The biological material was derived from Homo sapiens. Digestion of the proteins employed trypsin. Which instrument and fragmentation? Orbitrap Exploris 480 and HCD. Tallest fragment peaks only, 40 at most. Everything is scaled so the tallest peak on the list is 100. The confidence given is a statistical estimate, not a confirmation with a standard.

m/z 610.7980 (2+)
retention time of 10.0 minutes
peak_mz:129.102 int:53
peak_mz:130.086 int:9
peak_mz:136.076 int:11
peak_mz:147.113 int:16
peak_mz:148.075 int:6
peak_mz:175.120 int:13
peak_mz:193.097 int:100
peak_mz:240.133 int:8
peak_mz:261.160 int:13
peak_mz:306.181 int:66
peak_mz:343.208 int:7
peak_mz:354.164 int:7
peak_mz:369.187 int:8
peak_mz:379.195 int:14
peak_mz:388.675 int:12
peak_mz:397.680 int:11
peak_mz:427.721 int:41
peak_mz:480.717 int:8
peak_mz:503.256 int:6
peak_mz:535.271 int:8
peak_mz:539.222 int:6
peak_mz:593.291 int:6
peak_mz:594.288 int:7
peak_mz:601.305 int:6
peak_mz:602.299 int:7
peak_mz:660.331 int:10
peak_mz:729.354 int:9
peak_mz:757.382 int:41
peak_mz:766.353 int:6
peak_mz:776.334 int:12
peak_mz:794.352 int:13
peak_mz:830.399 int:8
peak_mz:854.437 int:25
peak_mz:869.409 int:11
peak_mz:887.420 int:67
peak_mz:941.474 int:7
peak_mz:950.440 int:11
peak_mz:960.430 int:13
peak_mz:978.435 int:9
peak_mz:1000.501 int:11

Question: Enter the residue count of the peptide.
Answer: Number of residues: 11.

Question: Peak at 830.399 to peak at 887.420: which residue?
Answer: A gap of 57.021 fits glycine (G), residue mass 57.021.

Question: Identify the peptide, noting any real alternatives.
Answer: (cam)-YIGTGHADTTK
P(correct): 0.85
Alternative assignments: none of these (confidence 0.15)

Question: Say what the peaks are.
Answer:
mz,ion
129.102,y1-H2O
130.086,y1-NH3
136.076,imm(Y)
147.113,y1
193.097,a1
306.181,a2
535.271,y5
729.354,y7
830.399,y8
869.409,y9-H2O
887.420,y9
1000.501,y10

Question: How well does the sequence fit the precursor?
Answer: From the calculated m/z, 610.7989, an error of -1.5 ppm follows.

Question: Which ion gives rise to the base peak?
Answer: That peak, m/z 193.097, is a1: the first residue (Y), charge 1+, minus CO.